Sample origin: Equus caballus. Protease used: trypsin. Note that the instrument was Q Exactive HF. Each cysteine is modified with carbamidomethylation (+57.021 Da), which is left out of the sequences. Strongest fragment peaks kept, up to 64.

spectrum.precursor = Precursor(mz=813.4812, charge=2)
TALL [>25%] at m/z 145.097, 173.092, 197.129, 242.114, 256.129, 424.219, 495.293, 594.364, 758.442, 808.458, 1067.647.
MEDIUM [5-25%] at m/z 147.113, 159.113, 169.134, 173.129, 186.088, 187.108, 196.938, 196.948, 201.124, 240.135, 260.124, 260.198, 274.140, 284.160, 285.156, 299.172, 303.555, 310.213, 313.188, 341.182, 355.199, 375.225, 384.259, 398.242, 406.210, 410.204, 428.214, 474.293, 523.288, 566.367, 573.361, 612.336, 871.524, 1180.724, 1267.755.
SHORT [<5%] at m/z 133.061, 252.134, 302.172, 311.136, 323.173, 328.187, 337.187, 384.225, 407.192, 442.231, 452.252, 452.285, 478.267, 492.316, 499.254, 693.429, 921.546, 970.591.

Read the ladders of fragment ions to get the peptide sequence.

Precursor neutral mass is 1624.948 Da (m/z 813.4812, charge state 2+).

y ladder, starting at 19.018 for water plus a proton, read from the C-terminus:
y1 147.113: +128.095 = K
y2 260.198: +113.085 = L/I
y3 375.225: +115.027 = D
y4 474.293: +99.068 = V
y5 573.361: +99.068 = V
y7 758.442: +185.081 = maybe A + N, or G + Q; order not shown
y8 871.524: +113.082 = L/I
y9 970.591: +99.067 = V
y10 1067.647: +97.056 = P
y11 1180.724: +113.077 = L/I
y12 1267.755: +87.031 = S
Mass difference, last y ion to MH+: 358.20 = an unread stretch

Take a proton (1.007) as the start and read the b series from the N-terminus:
b2 173.092: +172.085 = maybe A + T; order not shown
b3 260.124: +87.032 = S

b 260.124 plus y 1267.755 differs from the neutral mass plus two protons by 99.08 = V

Result: [172.085]SVSLPVL[185.081]VVDLK, incomplete where a mass is shown. Mass does not tell L from I, so L stands for either.

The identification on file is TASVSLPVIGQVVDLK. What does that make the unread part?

TA weighs 172.085, for the gap of 172.085.
GQ weighs 185.080, for the gap of 185.081.
Whole peptide: calculated 1624.940 Da, measured 1624.948.

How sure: 99%
Fragment annotation: 145.097 a2, 147.113 y1, 159.113 internal SV-CO, 169.134 internal PV-CO, 173.092 b2, 173.129 internal SL-CO, 186.088 internal GQ, 187.108 internal SV, 197.129 internal PV, 201.124 internal SL, 242.114 b3-H2O, 256.129 internal SVS-H2O, 260.124 b3, 260.198 y2, 274.140 internal SVS, 285.156 internal GQV, 299.172 internal IGQ, 310.213 internal LPV, 328.187 internal VDL, 341.182 b4-H2O, 375.225 y3, 384.225 internal GQVV, 398.242 internal VIGQ, 428.214 b5-H2O, 442.231 internal QVVD, 474.293 y4, 495.293 internal PVIGQ, 573.361 y5, 594.364 internal PVIGQV, 758.442 y7, 871.524 y8, 970.591 y9, 1067.647 y10, 1180.724 y11, 1267.755 y12